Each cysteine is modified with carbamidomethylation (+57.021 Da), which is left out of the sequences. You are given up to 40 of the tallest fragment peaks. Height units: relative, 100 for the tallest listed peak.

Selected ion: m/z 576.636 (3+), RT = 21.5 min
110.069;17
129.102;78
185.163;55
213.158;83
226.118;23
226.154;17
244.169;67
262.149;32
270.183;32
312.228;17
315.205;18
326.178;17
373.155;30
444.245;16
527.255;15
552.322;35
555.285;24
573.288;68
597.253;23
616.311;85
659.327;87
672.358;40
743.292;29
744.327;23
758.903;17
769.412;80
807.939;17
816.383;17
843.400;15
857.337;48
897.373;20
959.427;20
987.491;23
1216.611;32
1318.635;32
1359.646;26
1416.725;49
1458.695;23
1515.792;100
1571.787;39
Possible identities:
#1 GVIVDKEFSHPQM(ox)PK (90%)
Modified residues: oxidation on M13
Molecular formula: C77H122N20O23S
Calculated monoisotopic mass: 1726.8712 Da
Share of listed intensity explained: 32%
Bonds covered: 6 of 14
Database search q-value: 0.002
Residues whose order the peaks leave open: G1-V2, D5-E7, F8-H10, P11-M13, P14-K15
Ion assignments: Imm-H at 110.069; a2 at 129.102; y2 at 244.169; b3 at 270.183; int VIV at 312.228; int PQM(ox) at 373.155; y5-CH4SO at 552.322; y5 at 616.311; y8 at 987.491; y11 at 1359.646; y12 at 1458.695; y13 at 1571.787

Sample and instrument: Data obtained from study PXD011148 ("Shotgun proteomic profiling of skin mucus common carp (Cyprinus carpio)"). Origin (species): Cyprinus carpio. The sample: material: skin mucus; treatment: Ichthyophthirius multifiliis exposure by cohabitation; time: 1 day post-exposure; group: exposed 1 day. Digestion was done with trypsin. Instrument | TripleTOF 5600.